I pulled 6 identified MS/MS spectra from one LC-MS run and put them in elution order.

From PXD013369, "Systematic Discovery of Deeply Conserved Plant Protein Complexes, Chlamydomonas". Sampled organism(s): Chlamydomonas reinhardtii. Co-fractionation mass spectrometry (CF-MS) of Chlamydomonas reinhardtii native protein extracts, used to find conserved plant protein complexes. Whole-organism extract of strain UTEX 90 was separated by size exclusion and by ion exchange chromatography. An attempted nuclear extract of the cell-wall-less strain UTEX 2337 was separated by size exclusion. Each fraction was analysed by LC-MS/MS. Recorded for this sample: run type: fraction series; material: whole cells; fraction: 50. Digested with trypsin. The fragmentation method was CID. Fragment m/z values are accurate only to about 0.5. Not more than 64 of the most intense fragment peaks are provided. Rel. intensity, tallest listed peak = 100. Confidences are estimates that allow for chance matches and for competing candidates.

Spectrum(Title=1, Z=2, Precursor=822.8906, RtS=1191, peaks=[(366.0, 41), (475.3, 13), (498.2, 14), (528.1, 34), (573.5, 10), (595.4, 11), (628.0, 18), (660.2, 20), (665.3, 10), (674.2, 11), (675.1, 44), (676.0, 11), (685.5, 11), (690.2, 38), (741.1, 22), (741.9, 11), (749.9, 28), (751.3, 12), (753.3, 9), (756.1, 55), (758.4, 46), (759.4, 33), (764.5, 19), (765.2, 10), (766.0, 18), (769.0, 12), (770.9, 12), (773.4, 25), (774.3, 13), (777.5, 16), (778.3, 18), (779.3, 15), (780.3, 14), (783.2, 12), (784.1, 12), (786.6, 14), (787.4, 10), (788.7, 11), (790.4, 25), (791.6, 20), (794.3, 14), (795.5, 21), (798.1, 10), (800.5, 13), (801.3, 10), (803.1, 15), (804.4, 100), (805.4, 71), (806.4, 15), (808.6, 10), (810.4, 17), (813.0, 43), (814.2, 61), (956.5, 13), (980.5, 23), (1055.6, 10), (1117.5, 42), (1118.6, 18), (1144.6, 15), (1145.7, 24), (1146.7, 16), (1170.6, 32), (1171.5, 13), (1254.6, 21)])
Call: NYLHHNLYDQAEK
Confidence: very high
Matched peaks:
- 475.3: y4
- 528.1: b4
- 628.0: y10(2+)
- 665.3: b5
- 753.3: y6
- 766.0: y12(2+)
- 814.2: precursor-H2O(2+)
- 980.5: y8
- 1055.6: b8
- 1117.5: y9
- 1118.6: y9+i
- 1170.6: b9
- 1171.5: b9+i
- 1254.6: y10

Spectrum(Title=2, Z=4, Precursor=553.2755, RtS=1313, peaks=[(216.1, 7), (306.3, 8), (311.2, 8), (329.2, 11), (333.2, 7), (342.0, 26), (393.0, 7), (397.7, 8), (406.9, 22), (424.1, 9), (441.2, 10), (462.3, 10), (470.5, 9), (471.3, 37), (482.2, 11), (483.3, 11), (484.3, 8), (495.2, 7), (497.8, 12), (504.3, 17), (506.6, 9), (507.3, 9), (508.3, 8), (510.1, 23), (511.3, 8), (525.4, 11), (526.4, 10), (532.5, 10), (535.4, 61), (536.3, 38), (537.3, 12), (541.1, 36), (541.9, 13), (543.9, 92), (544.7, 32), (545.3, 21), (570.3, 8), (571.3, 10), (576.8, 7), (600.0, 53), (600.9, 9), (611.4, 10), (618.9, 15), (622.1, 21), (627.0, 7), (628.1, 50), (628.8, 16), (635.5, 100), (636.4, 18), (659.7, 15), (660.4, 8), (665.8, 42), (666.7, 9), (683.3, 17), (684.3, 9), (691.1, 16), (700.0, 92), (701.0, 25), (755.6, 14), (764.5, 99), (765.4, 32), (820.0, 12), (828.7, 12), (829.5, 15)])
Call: SKLPGAEEEAEEEEAPAAKPK
Confidence: very high
Matched peaks:
- 216.1: b2
- 311.2: b3-H2O
- 329.2: b3
- 471.3: b9(2+)
- 483.3: b5
- 535.4: y10(2+)
- 571.3: b11(2+)
- 576.8: y16(3+)
- 600.0: y11(2+)
- 611.4: y6
- 628.1: y18(3+)
- 635.5: y12(2+)
- 665.8: y19(3+)
- 683.3: b7
- 684.3: b7+i
- 700.0: y13(2+)
- 764.5: y14(2+)

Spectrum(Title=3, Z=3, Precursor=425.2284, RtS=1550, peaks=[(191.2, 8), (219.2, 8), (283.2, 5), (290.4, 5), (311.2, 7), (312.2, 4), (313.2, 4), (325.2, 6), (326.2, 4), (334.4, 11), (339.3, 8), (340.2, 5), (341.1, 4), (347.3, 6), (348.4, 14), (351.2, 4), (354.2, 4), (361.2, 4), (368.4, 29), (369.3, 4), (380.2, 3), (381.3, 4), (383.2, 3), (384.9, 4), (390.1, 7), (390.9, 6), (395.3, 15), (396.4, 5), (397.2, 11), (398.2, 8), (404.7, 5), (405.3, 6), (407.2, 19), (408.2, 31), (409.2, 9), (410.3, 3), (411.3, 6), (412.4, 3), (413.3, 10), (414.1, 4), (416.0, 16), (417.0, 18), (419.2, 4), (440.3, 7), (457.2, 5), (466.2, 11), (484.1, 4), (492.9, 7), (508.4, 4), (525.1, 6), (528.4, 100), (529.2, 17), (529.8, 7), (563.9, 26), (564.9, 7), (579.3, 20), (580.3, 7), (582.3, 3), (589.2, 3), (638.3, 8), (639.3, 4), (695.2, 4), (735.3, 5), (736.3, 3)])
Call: VHPM(ox)TIIAGYR
Confidence: high
Matched peaks:
- 219.2: b2-H2O
- 334.4: b3
- 339.3: b6-H2O(2+)
- 348.4: b6(2+)
- 395.3: y3
- 396.4: y3+i
- 397.2: y7(2+)
- 466.2: y4
- 579.3: y5
- 580.3: y5+i
- 582.3: b5

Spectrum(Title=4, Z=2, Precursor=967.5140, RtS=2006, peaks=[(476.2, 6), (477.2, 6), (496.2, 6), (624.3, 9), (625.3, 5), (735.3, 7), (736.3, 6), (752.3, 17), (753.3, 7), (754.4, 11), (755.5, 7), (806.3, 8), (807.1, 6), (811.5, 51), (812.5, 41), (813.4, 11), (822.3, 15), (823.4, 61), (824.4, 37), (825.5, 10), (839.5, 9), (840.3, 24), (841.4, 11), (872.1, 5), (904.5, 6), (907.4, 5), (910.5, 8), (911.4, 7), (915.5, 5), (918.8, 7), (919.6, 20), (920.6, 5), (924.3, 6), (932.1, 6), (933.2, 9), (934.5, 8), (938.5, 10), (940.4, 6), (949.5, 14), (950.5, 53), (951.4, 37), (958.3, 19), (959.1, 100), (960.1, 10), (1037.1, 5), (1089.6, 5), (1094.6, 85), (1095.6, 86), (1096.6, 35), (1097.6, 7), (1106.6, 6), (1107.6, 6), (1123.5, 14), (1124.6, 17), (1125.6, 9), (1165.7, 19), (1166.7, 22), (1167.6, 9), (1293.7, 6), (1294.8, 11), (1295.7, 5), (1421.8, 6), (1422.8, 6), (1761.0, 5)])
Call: QQQQQQAPSVGPAAAAVVR
Confidence: high
Matched peaks:
- 496.2: b4-NH3
- 624.3: b5-NH3
- 752.3: b6-NH3
- 753.3: b6-NH3+i
- 754.4: y8
- 755.5: y8+i
- 811.5: y9
- 822.3: b7-H2O
- 823.4: b7-NH3
- 824.4: b7-NH3+i
- 839.5: y17(2+)
- 840.3: b7
- 841.4: b7+i
- 910.5: y10
- 919.6: b8-H2O
- 920.6: b8-H2O+i
- 958.3: precursor-H2O(2+)
- 1094.6: y12
- 1106.6: b10-NH3
- 1123.5: b10
- 1165.7: y13
- 1293.7: y14
- 1421.8: y15
- 1422.8: y15+i

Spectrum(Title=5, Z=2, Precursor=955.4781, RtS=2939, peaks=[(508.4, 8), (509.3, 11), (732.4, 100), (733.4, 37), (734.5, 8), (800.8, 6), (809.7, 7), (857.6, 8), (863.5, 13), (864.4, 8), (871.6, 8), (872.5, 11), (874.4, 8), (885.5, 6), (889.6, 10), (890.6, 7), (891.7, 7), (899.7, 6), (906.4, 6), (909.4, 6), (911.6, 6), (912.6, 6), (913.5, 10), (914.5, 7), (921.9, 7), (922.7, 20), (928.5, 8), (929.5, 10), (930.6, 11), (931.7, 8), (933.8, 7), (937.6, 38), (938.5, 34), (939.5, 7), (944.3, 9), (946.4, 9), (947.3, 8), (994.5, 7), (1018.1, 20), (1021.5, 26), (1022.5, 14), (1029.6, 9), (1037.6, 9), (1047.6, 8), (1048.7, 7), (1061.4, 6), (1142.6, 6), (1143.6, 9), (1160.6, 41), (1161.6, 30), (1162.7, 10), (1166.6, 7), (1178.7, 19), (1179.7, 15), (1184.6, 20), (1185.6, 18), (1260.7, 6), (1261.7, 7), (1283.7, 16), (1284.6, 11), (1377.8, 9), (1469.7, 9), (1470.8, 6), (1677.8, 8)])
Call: AGVNVSVVYGTMPPEAYR
Confidence: high
Matched peaks:
- 732.4: y6
- 733.4: y6+i
- 863.5: y7
- 864.4: y7+i
- 871.6: b9-H2O
- 872.5: b9-NH3
- 889.6: b9
- 890.6: b9+i
- 928.5: b10-H2O
- 929.5: b10-NH3
- 1021.5: y9
- 1022.5: y9+i
- 1029.6: b11-H2O
- 1047.6: b11
- 1048.7: b11+i
- 1160.6: b12-H2O
- 1166.6: y10-H2O
- 1178.7: b12
- 1179.7: b12+i
- 1184.6: y10
- 1185.6: y10+i
- 1283.7: y11
- 1284.6: y11+i
- 1469.7: y13
- 1470.8: y13+i

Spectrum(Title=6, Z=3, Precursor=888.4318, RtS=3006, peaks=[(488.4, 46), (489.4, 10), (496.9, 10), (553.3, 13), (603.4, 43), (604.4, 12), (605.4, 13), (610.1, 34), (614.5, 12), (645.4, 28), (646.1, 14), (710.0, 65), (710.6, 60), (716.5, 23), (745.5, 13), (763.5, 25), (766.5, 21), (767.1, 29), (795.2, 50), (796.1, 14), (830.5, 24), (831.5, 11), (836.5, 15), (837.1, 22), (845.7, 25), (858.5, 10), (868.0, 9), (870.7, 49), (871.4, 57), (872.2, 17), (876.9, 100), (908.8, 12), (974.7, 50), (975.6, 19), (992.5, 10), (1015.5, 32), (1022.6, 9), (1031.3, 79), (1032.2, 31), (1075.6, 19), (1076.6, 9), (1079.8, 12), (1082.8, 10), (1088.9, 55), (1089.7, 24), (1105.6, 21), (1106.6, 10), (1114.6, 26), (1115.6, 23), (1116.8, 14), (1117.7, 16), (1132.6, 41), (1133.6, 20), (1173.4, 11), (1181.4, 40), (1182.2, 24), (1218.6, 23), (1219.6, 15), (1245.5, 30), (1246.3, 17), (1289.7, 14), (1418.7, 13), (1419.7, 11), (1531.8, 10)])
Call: (pyro)-QHEHVSQYLLAELGTSGNLDGQQR
Confidence: very high
Matched peaks:
- 488.4: y4
- 489.4: y4+i
- 496.9: b8(2+)
- 553.3: b9(2+)
- 603.4: y5
- 604.4: y5+i
- 610.1: b10(2+)
- 614.5: b5 or y12-H2O(2+)
- 645.4: b11(2+)
- 710.0: b12(2+)
- 716.5: y6
- 766.5: b13(2+)
- 795.2: b14(2+)
- 830.5: y7
- 831.5: y7+i
- 836.5: y16(2+) or b15-H2O(2+)
- 845.7: b15(2+)
- 974.7: b18(2+) or y9
- 992.5: b8
- 1031.3: b19(2+)
- 1075.6: y10
- 1076.6: y10+i
- 1079.8: b20-H2O(2+)
- 1088.9: b20(2+)
- 1105.6: b9
- 1106.6: b9+i
- 1114.6: y11-H2O
- 1132.6: y11
- 1133.6: y11+i
- 1181.4: b22(2+)
- 1218.6: b10
- 1219.6: b10+i
- 1245.5: b23(2+)
- 1289.7: b11
- 1418.7: b12
- 1419.7: b12+i
- 1531.8: b13